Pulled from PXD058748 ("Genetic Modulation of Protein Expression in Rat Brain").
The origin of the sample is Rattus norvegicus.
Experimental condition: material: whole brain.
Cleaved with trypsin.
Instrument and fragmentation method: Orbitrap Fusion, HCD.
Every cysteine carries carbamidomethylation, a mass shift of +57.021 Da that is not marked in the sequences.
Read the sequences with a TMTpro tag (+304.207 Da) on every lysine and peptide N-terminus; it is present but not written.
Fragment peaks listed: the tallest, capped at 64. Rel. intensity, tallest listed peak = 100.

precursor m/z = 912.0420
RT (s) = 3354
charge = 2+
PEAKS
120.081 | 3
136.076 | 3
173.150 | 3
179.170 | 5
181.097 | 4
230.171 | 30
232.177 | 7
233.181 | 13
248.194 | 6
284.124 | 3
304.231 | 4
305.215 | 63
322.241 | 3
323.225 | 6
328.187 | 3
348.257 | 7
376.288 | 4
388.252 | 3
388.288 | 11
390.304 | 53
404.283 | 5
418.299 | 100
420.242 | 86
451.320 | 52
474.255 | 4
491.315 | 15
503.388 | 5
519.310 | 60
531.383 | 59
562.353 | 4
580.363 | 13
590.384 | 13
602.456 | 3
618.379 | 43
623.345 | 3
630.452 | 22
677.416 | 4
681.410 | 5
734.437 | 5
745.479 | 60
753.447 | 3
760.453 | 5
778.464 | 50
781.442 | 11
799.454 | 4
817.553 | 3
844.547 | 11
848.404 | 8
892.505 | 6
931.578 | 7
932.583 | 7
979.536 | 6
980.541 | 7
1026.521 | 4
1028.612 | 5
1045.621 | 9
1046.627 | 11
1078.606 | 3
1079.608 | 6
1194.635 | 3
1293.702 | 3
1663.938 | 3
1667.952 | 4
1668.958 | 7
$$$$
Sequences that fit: {"ILVDVSNPTEK": 0.99}
Molecular formula: C69[13C]14H141N15[15N]4O25
Calculated monoisotopic mass: 1822.0697 Da
Mass error: -0.1 ppm
Explained intensity: 58%
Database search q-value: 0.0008
From protein: Metalloreductase STEAP3 (Steap3, Q5RKL5)
Observed mass: 1822.069 Da
Stretches of unproven order: none
Marked peaks:
- intact tag, 305.215
- int LVD, 328.187
- a1, 390.304
- b1, 418.299
- y1, 451.320
- a2, 503.388
- b2, 531.383
- y2-H2O, 562.353
- y2, 580.363
- a3, 602.456
- b3, 630.452
- y3, 681.410
- b4, 745.479
- y4-H2O, 760.453
- y4, 778.464
- b5, 844.547
- y5, 892.505
- b6, 931.578
- b6+i, 932.583
- y6, 979.536
- y6+i, 980.541
- b7, 1045.621
- b7+i, 1046.627
- y7, 1078.606